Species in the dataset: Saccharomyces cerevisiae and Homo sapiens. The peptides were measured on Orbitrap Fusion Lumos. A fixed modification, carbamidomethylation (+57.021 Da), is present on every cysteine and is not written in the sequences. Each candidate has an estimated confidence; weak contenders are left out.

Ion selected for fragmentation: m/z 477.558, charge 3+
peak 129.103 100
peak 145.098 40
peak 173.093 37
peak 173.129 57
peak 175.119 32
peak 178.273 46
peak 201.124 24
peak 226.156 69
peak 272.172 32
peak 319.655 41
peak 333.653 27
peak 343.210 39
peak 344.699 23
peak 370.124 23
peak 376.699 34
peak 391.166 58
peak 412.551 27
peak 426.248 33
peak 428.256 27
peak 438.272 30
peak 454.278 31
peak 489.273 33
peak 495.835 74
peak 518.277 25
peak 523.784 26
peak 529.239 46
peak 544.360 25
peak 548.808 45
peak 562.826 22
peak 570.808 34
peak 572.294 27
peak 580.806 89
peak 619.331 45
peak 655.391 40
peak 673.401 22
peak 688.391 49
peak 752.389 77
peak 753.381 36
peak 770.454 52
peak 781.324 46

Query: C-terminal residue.
Arginine (R)

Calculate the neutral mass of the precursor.
The neutral mass is 1429.652 Da, from (m/z − 1.00728) × 3.

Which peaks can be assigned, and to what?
[(145.098, "a2+"), (173.093, "b2+"), (175.119, "y1+"), (272.172, "y2+"), (319.655, "y5-NH3++"), (344.699, "y6-CH4SO++"), (376.699, "y6++"), (454.278, "y4-CH4SO+"), (489.273, "y8++"), (518.277, "y4+"), (523.784, "y9-H3PO4++"), (580.806, "y10-H3PO4++"), (688.391, "y6-CH4SO+"), (752.389, "y6+"), (753.381, "y6+ M+1")]

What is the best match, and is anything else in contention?
ATNS(ph)PKPHM(ox)VPR
Estimated probability: 0.99

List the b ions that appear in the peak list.
b2.

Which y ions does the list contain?
y1, y2, y4, y6 and y8.

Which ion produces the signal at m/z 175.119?
The peak at m/z 175.119 belongs to y1+, i.e. the last residue (R), charge 1+.